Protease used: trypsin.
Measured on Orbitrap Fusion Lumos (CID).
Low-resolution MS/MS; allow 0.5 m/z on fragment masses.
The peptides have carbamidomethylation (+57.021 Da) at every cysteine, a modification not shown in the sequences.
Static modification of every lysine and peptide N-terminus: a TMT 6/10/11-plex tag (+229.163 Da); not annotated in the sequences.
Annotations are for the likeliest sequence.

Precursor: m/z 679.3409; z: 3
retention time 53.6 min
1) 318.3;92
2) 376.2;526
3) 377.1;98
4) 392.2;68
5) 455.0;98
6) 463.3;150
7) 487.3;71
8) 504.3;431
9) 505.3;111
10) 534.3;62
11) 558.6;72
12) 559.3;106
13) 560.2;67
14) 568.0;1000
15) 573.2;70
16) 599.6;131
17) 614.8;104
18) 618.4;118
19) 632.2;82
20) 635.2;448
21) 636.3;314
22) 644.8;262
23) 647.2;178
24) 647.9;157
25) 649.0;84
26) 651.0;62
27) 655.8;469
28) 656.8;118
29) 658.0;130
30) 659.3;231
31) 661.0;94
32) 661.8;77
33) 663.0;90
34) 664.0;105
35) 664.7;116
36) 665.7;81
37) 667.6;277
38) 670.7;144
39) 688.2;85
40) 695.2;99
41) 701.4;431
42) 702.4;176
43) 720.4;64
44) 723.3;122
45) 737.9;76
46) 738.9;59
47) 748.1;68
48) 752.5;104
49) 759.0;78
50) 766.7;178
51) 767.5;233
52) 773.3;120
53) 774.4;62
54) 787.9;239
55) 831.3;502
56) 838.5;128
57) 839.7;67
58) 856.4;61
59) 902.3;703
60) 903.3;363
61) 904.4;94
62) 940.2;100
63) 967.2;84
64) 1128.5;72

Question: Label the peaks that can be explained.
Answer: 318.3 [y3(2+)]; 376.2 [y1]; 377.1 [y1 iso1]; 487.3 [y2-NH3]; 504.3 [y2]; 505.3 [y2 iso1]; 568.0 [y7(2+)]; 632.2 [y8(2+)]; 635.2 [y3]; 644.8 [b9(2+)]; 701.4 [b10(2+)]; 766.7 [b11(2+)]; 773.3 [b5]; 774.4 [b5 iso1]; 831.3 [b12(2+)]; 902.3 [b6]; 903.3 [b6 iso1]; 1128.5 [b8]

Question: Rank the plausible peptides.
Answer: AEEDVEPECIMQK
P(correct): 99%

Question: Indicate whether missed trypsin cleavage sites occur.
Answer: There are none.

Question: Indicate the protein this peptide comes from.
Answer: Drebrin-like protein (A0A8D0QNV0), residues 119 to 131 (other genes whose proteins hold it: 8).

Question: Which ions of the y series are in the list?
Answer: y1, y2, y3, y7 and y8.